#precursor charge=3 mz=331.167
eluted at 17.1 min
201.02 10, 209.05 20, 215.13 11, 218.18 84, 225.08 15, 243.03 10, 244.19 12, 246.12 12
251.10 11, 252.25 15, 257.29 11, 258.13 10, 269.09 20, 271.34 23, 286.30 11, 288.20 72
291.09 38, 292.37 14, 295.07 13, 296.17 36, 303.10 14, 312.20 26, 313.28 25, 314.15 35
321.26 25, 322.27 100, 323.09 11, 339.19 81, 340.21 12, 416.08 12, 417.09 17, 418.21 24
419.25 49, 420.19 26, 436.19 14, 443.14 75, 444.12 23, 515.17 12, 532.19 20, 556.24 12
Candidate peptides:
1) HSNPLMHR: highly likely
Formula: C41H66N16O11S
Theoretical neutral mass: 990.4818 Da
Cleavages seen: 5 of 7
Protein match: Uncharacterized protein YceG (yceG, O34809)
Residues: 120-127
Protein's organism: Bacillus subtilis
Observed mass: 990.479 Da
Order taken from the database: H1-S2, H7-R8
Assignments: 312.20 (y2+), 443.14 (y3+), 556.24 (y4+), 225.08 (b2+), 339.19 (b3+), 436.19 (b4+), 418.21 (b4-H2O+), 444.12 (y3+ iso1)

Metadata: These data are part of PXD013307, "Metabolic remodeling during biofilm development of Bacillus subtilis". The biological material was derived from Bacillus subtilis subsp. subtilis NCIB 3610 = ATCC 6051 = DSM 10. Time-resolved study of metabolic remodeling during pellicle biofilm development in Bacillus subtilis, combining metabolomics, transcriptomics and proteomics. Biofilm cells were sampled at time points from 8 to 32 hours of growth; these runs are proteomic analyses of late biofilm time points. The sample was digested using trypsin. Fragmentation method: HCD. Fragment tolerance: 0.5 m/z.